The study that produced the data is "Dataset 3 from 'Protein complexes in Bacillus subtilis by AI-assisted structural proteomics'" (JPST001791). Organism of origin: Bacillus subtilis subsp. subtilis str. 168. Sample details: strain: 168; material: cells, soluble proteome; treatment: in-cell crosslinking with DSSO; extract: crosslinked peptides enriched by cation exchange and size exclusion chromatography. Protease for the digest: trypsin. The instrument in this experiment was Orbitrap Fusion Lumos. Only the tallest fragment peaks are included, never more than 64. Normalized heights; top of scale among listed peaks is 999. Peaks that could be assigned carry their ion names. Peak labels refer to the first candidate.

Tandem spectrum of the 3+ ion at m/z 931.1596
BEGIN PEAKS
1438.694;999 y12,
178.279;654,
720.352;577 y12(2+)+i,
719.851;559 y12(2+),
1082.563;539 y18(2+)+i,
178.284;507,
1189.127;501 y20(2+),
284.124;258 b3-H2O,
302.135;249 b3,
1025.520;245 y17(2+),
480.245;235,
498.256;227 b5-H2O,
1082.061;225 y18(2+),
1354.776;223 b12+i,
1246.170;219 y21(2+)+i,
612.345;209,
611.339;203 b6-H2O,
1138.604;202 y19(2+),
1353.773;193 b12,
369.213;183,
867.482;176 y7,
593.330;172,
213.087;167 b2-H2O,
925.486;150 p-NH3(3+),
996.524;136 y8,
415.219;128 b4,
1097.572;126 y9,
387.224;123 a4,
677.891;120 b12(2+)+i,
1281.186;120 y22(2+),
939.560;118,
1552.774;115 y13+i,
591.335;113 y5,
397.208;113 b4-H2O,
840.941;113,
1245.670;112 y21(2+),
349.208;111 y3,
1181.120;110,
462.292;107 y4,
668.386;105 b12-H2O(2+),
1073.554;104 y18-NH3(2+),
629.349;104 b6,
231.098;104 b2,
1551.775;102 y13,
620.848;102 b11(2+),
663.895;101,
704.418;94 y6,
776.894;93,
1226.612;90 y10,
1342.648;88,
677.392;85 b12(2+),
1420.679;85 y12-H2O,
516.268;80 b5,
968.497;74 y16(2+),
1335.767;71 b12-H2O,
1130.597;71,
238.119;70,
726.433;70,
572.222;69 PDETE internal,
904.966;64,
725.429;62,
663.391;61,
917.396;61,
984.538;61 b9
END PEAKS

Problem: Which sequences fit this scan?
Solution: ETAITILNQQKLPDETEYLELTTK (99%)